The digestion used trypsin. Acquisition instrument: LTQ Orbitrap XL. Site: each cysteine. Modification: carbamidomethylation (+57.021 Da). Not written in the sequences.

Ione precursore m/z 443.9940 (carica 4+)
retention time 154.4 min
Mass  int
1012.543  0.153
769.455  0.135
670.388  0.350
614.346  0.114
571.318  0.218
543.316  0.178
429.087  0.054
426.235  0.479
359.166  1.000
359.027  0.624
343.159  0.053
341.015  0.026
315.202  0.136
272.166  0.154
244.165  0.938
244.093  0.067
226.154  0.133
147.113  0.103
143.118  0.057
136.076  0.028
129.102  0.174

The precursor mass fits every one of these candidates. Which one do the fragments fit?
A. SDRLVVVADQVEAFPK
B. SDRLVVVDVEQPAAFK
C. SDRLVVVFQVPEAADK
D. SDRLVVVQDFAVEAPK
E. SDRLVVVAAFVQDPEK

D, namely SDRLVVVQDFAVEAPK. For the b and y ions, the match counts are 6 for A, 5 for B, 5 for C, 10 for D and 5 for E.

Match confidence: high, 99%
Peaks accounted for:
* 147.113 = y1
* 244.165 = y2
* 315.202 = y3
* 543.316 = y5
* 614.346 = y6
* 359.166 = b3
* 571.318 = b5
* 670.388 = b6
* 769.455 = b7
* 1012.543 = b9
* 129.102 = y1-H2O
* 226.154 = y2-H2O
* 426.235 = y4-H2O
* 244.093 = QD internal
* 343.159 = VQD internal